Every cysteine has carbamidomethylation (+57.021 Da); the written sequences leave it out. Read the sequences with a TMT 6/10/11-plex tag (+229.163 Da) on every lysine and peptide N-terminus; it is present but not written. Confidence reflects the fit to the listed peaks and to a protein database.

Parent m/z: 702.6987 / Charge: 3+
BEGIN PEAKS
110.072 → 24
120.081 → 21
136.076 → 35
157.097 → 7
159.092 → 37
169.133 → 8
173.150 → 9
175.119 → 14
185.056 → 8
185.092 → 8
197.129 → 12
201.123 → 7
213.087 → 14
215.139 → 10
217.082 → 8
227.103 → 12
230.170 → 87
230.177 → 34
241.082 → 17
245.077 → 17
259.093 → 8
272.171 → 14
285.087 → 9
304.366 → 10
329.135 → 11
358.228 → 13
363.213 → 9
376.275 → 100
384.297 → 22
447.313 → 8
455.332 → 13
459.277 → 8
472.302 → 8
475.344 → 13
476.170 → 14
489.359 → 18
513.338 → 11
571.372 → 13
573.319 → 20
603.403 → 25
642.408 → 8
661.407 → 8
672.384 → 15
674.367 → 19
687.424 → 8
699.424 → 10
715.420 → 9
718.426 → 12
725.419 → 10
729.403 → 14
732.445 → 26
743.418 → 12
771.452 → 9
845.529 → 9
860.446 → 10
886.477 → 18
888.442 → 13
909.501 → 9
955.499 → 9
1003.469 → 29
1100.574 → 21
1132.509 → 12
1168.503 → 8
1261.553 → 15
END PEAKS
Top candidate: QTNEWDEEIENLK - 99%
PTMs: only the fixed ones
Elemental formula: C86[13C]8H146N20[15N]2O32
Calculated monoisotopic mass: 2105.0683 Da
Mass error: +2.9 ppm
Matched intensity: 41%
Bonds covered: 11 of 12
Protein's organism: Homo sapiens
Precursor neutral mass: 2105.074 Da
Marked peaks: 159.092 = immonium W | 230.170 = intact tag | 358.228 = b1 | 376.275 = y1 | 459.277 = b2 | 489.359 = y2 | 573.319 = b3 | 603.403 = y3 | 715.420 = y4-NH3 | 732.445 = y4 | 845.529 = y5 | 860.446 = a5 | 888.442 = b5 | 1003.469 = b6 | 1132.509 = b7 | 1261.553 = b8

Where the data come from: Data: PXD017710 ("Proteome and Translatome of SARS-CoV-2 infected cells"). Sampled organism(s): Homo sapiens. Conditions of this sample: run type: fraction series; material: cells; fraction: 2. Cleaved with trypsin. Fragmentation by HCD; spectra measured on Q Exactive HF.